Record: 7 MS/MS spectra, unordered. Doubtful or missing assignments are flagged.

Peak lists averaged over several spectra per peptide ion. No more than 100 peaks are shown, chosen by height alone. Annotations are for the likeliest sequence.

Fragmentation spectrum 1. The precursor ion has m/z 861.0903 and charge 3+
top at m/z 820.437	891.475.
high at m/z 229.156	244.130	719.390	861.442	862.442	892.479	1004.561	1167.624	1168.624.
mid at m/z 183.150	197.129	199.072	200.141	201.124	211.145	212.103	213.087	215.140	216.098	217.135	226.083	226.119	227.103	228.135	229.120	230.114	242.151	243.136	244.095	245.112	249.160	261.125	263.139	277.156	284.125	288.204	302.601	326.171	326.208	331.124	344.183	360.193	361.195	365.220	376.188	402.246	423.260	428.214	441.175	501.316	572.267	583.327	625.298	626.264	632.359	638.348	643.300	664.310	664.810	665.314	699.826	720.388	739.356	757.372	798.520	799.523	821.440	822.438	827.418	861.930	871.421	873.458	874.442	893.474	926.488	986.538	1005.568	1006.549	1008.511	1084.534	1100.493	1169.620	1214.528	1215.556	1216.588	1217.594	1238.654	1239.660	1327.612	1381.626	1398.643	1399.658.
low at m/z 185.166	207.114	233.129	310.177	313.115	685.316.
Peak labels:
288.204 y2 +LR
402.246 y3 +N
501.316 y4 +V
827.418 y15^2
244.095 b2 +NE
331.124 b3 +S
572.267 b5 +QL
643.300 b6 +A
871.421 b8 +LD
1100.493 b11 +GGD
1214.528 b12 +N
1327.612 b13 +L
1398.643 b14 +A
226.083 b2-18
313.115 b3-18
441.175 b4-18
625.298 b6-18
739.356 b7-17
1381.626 b14-17
216.098 a2
1399.658 b14+i
Top hit: NESQLALDGGDNLAYIATSM(+15.99)VNLR
How sure: 0.99
Other contenders: n/a
Chemical formula: C108H177N31O40S; Theoretical neutral mass: 2580.2490 Da; Protein match: Peptide chain release factor RF3 (prfC, P0A7I4)

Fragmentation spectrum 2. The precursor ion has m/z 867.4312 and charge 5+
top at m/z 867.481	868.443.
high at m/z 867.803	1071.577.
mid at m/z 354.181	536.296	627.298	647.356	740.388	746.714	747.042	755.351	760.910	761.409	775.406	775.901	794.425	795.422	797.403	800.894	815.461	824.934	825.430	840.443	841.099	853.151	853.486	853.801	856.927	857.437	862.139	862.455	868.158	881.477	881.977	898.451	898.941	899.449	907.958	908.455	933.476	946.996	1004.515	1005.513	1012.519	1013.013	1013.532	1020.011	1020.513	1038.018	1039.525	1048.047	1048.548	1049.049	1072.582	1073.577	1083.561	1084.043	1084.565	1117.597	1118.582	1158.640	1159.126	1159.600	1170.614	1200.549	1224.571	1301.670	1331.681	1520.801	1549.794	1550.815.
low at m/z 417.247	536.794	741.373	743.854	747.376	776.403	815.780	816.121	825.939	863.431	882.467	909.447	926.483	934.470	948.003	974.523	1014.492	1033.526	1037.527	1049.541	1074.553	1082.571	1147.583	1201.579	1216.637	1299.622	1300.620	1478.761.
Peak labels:
417.247 y3 +LER
933.476 y8
1004.515 y9 +A
1117.597 y10 +L
1216.637 y11 +V
1331.681 y12 +D
1478.761 y13 +F
1549.794 y14 +A
775.406 y14^2
824.934 y15^2 +V
881.477 y16^2 +L
946.996 y17^2 +M
1012.519 y18^2 +M
1048.047 y19^2 +A
1083.561 y20^2 +A
1147.583 y21^2 +Q
840.443 y23^3 +PQ
800.894 b14^2
907.958 b16^2 +LT
1201.579 b33^3
1039.525 y19-17^2
1074.553 y20-18^2
1301.670 y24-18^2
898.941 b16-18^2
1084.043 parent^4
354.181 internal PQQ
627.298 internal PQQAAM
775.901 y14^2+i
776.403 y14^2+2i
825.430 y15^2+i
825.939 y15^2+2i
881.977 y16^2+i
882.467 y16^2+2i
899.449 b16-18^2+i
908.455 b16^2+i
934.470 y8+i
1005.513 y9+i
1013.013 y18^2+i
1048.548 y19^2+i
1049.049 y19^2+2i
1049.541 y19^2+3i
1118.582 y10+i
1550.815 y14+i
Top hit: N(+0.98)EKQPFYGEHQAGILTPQQAAMMLVAFDVLASDKADLER
How sure: 0.95
Other contenders: n/a
Chemical formula: C191H298N50O61S2; Theoretical neutral mass: 4332.1195 Da; Protein match: Deferrochelatase (efeB, P31545)

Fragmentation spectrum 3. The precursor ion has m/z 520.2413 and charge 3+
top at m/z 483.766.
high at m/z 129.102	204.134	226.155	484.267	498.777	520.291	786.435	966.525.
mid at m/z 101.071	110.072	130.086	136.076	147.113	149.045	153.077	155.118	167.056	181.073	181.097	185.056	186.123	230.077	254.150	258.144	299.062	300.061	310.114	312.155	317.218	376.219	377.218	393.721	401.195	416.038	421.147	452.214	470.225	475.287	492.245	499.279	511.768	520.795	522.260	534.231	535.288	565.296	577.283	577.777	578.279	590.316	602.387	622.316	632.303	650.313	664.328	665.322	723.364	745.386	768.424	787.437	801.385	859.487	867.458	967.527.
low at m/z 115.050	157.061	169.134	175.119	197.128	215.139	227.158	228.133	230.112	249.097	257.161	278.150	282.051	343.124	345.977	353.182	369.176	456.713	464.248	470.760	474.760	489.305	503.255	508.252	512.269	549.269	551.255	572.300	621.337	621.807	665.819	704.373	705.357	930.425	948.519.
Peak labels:
175.119 y1 +R
464.248 y4 +TTS
535.288 y5 +A
664.328 y6 +E
801.385 y7 +H
401.195 y7^2
930.425 y8 +E
522.260 y9^2 +L
621.807 y11^2 +AQ
665.322 y12^2 +S
230.077 b2 +NN(+0.98)
456.713 y8-18^2
577.283 y10-18^2
577.777 y10-17^2
101.071 imm Q
110.072 imm H
578.279 y10-17^2+i
665.819 y12^2+i
Top hit: NN(+0.98)SAQLEHEATTSR
How sure: 0.70
Other contenders: N(+0.98)NSAQLEHEATTSR (prob. 0.20)
Protein match: Iron-sulfur cluster assembly protein SufB (sufB, P77522)

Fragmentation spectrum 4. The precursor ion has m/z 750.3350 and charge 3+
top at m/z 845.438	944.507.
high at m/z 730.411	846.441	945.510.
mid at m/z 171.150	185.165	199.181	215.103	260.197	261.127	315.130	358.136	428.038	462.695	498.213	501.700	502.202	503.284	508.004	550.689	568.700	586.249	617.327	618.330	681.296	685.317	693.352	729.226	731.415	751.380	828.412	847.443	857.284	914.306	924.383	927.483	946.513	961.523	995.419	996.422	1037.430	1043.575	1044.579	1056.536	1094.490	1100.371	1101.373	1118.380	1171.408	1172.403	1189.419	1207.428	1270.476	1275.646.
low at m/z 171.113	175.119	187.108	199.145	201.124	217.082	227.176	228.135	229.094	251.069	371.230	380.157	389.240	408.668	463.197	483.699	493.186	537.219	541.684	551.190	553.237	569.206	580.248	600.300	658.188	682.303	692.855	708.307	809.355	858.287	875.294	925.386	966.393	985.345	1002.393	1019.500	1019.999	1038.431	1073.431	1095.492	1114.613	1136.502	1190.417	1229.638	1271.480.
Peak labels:
260.197 y2 +LK
389.240 y3 +E
503.284 y4 +N
617.327 y5 +N
730.411 y6 +L
845.438 y7 +D
944.507 y8 +V
1043.575 y9 +V
1114.613 y10 +A
1229.638 y11 +D
371.230 y3-18
600.300 y5-17
828.412 y7-17
927.483 y8-17
171.113 internal AV
171.150 internal VV-28
187.108 internal VD-28
199.145 internal VV
215.103 internal VD
228.135 internal LN
229.094 internal NN
315.130 internal GADA
358.136 internal NNE
618.330 y5+i
731.415 y6+i
846.441 y7+i
847.443 y7+2i
945.510 y8+i
946.513 y8+2i
1044.579 y9+i
Top hit: MS(+79.97)EQHAQGADAVVDLNNELK
How sure: 0.99
Other contenders: n/a
Chemical formula: C89H146N27O37PS; Theoretical neutral mass: 2247.9831 Da; Protein match: Lysine--tRNA ligase (lysS, P0A8N3)

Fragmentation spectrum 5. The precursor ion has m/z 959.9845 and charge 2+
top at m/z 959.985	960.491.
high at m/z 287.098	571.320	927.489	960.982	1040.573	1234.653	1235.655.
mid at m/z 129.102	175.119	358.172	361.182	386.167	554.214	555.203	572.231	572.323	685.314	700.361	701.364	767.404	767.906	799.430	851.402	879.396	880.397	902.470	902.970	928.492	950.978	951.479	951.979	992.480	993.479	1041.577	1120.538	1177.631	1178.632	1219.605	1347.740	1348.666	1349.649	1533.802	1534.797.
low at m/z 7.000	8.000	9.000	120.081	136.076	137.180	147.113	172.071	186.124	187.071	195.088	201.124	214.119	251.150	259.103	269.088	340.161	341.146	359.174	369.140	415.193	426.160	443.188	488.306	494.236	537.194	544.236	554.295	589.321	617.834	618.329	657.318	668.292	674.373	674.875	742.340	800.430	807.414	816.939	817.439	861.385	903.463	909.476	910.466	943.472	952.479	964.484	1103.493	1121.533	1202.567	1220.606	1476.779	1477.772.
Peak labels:
175.119 y1 +R
361.182 y3 +GE
571.320 y5 +PL
700.361 y6 +E
799.430 y7 +V
927.489 y8 +Q
1040.573 y9 +I
1177.631 y10 +H
589.321 y10^2
1234.653 y11 +G
617.834 y11^2
1347.740 y12 +I
674.373 y12^2
1476.779 y13 +E
1533.802 y14 +G
767.404 y14^2
816.939 y15^2 +V
902.470 y17^2 +GN
287.098 b3 +N(+0.98)GN
386.167 b4 +V
443.188 b5 +G
572.231 b6 +E
685.314 b7 +I
742.340 b8 +G
879.396 b9 +H
992.480 b10 +I
1120.538 b11 +Q
1219.605 b12 +V
554.295 y5-17
909.476 y8-18
910.466 y8-17
269.088 b3-18
369.140 b4-17
426.160 b5-17
555.203 b6-17
668.292 b7-17
861.385 b9-18
259.103 a3
358.172 a4
415.193 a5
544.236 a6
657.318 a7
851.402 a9
964.484 a10
950.978 parent-18^2
951.479 parent-17^2
959.985 parent^2
172.071 internal GN
186.124 internal NV-28
187.071 internal GE
195.088 internal GH
214.119 internal NV
251.150 internal HI
359.174 a4+i
572.323 y5+i
618.329 y11^2+i
674.875 y12^2+i
701.364 y6+i
767.906 y14^2+i
800.430 y7+i
817.439 y15^2+i
880.397 b9+i
902.970 y17^2+i
903.463 y17^2+2i
928.492 y8+i
951.979 parent-17^2+i
952.479 parent-17^2+2i
960.491 parent^2+i
960.982 parent^2+2i
993.479 b10+i
1041.577 y9+i
1121.533 b11+i
1178.632 y10+i
1220.606 b12+i
1235.655 y11+i
1477.772 y13+i
1534.797 y14+i
Top hit: N(+0.98)GNVGEIGHIQVEPLGER
How sure: 0.80
Other contenders: NGN(+0.98)VGEIGHIQVEPLGER (prob. 0.15)
Protein match: DNA-binding transcriptional dual regulator NagC (nagC, P0AF20)

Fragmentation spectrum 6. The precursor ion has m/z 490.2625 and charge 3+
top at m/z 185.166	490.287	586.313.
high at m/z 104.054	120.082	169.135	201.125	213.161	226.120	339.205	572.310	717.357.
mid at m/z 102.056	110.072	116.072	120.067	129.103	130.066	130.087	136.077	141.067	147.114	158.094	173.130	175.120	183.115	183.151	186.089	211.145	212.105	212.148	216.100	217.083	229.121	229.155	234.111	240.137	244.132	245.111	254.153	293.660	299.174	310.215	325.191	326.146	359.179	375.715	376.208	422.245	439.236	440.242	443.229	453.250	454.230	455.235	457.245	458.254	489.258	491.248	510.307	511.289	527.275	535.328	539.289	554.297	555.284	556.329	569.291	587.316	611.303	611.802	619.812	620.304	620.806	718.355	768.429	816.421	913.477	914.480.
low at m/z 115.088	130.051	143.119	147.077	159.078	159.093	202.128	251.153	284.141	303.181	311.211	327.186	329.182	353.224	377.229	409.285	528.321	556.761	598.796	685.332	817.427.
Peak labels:
147.077 y1 +Q
303.181 y2 +R
586.313 y4 +PW
293.660 y4^2
717.357 y5 +M
359.179 y5^2
816.421 y6 +V
913.477 y7 +P
186.089 b2 +NA
299.174 b3 +I
457.245 b5 +SA
130.051 y1-17
569.291 y4-17
439.236 b5-18
539.289 b6-17
158.094 a2
440.242 internal PWR
611.303 internal PVMPW
104.054 imm M
159.093 imm W
587.316 y4+i
718.355 y5+i
817.427 y6+i
914.480 y7+i
Top hit: NAISAVPVMPWRQ
How sure: 0.99
Other contenders: n/a
Chemical formula: C66H105N19O17S; Theoretical neutral mass: 1467.7657 Da; Protein match: Protein CreA (creA, P0AE91)

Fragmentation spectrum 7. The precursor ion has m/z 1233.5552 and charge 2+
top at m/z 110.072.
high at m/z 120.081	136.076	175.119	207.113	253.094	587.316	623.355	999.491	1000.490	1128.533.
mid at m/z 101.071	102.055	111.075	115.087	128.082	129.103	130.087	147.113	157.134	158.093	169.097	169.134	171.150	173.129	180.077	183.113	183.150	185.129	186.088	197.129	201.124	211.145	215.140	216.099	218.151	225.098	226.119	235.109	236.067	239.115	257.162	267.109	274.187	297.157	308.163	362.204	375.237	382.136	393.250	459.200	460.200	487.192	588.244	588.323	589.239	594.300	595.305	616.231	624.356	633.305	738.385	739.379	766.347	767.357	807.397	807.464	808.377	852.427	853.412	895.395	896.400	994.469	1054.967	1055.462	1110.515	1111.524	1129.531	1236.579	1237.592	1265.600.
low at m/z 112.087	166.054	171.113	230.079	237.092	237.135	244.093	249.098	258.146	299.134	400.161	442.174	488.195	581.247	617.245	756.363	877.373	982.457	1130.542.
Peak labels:
175.119 y1 +R
274.187 y2 +V
375.237 y3 +T
623.355 y5 +TF
738.385 y6 +D
852.427 y7 +N
999.491 y8 +F
1128.533 y9 +E
1265.600 y10 +H
633.305 y10^2
244.093 b2 +NE
158.093 y1-17
257.162 y2-17
982.457 y8-17
1110.515 y9-18
216.099 a2
382.136 internal DHE
400.161 internal FDH
487.192 internal SFDH
102.055 imm E
110.072 imm H
112.087 imm R-17
120.081 imm F
136.076 imm Y
111.075 imm H+i
488.195 internal SFDH+i
624.356 y5+i
739.379 y6+i
1000.490 y8+i
1111.524 y9-18+i
1129.531 y9+i
1130.542 y9+2i
Top hit: NEKM(+15.99)IGYSFDHEFNDTFTVR
How sure: 0.99
Other contenders: n/a
Chemical formula: C109H156N28O36S; Theoretical neutral mass: 2465.0958 Da

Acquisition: Sample: Escherichia coli. Fragmentation by HCD.